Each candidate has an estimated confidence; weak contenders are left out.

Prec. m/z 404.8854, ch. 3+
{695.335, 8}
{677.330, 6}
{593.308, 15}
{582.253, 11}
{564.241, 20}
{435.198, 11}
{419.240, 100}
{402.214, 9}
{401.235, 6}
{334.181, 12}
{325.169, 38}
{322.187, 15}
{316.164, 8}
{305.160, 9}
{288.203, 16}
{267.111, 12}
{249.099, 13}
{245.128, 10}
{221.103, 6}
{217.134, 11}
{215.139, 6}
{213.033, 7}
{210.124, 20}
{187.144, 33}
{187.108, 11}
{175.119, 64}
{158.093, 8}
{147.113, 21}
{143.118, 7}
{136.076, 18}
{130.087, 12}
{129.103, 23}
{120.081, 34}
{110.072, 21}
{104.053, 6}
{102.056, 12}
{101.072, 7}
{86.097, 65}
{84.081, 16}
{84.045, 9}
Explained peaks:
* 419.240 = y3
* 86.097 = imm(L/I)
* 175.119 = y1
* 120.081 = imm(F)
* 110.072 = imm(H)
* 564.241 = b4-H2O
* 210.124 = y3 2+
* 322.187 = y2
* 249.099 = b2-H2O
* 267.111 = b2
* 102.056 = a1
* 582.253 = b4
* 435.198 = b3-H2O
* 217.134 = internal PF-CO
* 245.128 = internal PF
* 84.045 = imm(E-H2O)
* 305.160 = y2-NH3
* 402.214 = y3-NH3
* 695.335 = b5
* 158.093 = y1-NH3
* 677.330 = b5-H2O
Peptide: EHK[+58.0055]EIVPFR - likely
Precursor neutral mass: 1211.634 Da

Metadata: Organisms in this study: Caenorhabditis elegans and Homo sapiens. Peptides were generated by digestion with trypsin. Run on Q Exactive HF, fragmented with HCD.